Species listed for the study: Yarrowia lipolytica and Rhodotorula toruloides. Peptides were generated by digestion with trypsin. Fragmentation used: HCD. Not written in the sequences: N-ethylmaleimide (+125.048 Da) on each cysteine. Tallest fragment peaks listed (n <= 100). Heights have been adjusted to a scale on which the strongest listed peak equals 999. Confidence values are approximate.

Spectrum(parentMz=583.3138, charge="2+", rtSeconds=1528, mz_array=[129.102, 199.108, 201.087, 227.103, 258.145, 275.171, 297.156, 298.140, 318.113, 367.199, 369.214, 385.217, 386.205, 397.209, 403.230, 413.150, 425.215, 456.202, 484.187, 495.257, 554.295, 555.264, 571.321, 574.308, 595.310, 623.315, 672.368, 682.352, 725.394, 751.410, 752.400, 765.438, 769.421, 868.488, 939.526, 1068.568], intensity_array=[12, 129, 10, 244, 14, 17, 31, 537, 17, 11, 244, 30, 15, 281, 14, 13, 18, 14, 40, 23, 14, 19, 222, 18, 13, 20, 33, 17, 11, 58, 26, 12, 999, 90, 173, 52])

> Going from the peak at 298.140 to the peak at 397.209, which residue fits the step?
For a gap of 99.069, the match is valine (V), with residue mass 99.068.

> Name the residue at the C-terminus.
K, that is, lysine.

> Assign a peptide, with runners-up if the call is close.
  PEAVPTPAQQK 99%

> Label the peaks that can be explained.
m/z 129.102: y1-18
m/z 199.108: a2
m/z 201.087: EA internal
m/z 227.103: b2
m/z 258.145: y2-17
m/z 275.171: y2
m/z 297.156: PAQ internal
m/z 298.140: b3
m/z 367.199: PTPA internal
m/z 369.214: a4
m/z 385.217: y7^2
m/z 386.205: y3-17
m/z 397.209: b4
m/z 403.230: y3
m/z 425.215: PAQQ internal
m/z 495.257: PTPAQ internal
m/z 554.295: y5-17
m/z 571.321: y5
m/z 574.308: precursor-18^2
m/z 595.310: b6
m/z 623.315: PTPAQQ internal
m/z 672.368: y6
m/z 751.410: y7-18
m/z 752.400: y7-17
m/z 769.421: y7
m/z 868.488: y8
m/z 939.526: y9
m/z 1068.568: y10

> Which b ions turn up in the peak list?
b2, b3, b4 and b6.

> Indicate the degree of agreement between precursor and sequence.
The calculated m/z equals 583.3142; accordingly, the error equals -0.7 ppm.

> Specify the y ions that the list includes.
y2, y3, y5, y6, y7, y8, y9 and y10.